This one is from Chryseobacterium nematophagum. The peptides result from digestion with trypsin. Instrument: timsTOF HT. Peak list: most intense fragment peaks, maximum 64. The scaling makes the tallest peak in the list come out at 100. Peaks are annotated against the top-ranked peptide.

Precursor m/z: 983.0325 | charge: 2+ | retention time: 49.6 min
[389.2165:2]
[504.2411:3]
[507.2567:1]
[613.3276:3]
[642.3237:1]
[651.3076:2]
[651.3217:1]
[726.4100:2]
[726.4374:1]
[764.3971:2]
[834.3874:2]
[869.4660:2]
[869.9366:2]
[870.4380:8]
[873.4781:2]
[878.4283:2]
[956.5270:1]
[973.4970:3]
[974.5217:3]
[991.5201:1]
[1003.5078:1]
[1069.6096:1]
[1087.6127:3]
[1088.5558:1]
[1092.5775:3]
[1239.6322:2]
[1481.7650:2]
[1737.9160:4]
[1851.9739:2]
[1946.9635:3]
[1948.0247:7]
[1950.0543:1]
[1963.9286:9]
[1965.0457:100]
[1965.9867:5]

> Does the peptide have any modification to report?
No, nothing to report.

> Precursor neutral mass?
Computed: 1964.050 Da. Method: (m/z − 1.00728) × 2.

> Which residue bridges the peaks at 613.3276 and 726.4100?
Observed 113.0824, residue mass 113.0841, matched to leucine or isoleucine (L/I).

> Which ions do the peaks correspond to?
389.2165 y3; 504.2411 y4; 613.3276 b5; 651.3076 y5; 726.4100 b6; 764.3971 y6; 869.4660 y14++; 873.4781 b7; 878.4283 y7; 956.5270 b8-H2O; 973.4970 y8-H2O; 974.5217 b8; 991.5201 y8; 1069.6096 b9-H2O; 1087.6127 b9; 1092.5775 y9; 1239.6322 y10; 1481.7650 y12; 1737.9160 y14; 1851.9739 y15; 1965.0457 p

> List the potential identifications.
INKQELFTINIFDQNK
Probability correct: 0.99

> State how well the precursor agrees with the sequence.
Computed m/z 983.0256, giving +7.0 ppm error.

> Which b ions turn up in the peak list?
b5, b6, b7, b8 and b9.

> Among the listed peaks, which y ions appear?
y3, y4, y5, y6, y7, y8, y9, y10, y12, y14 and y15.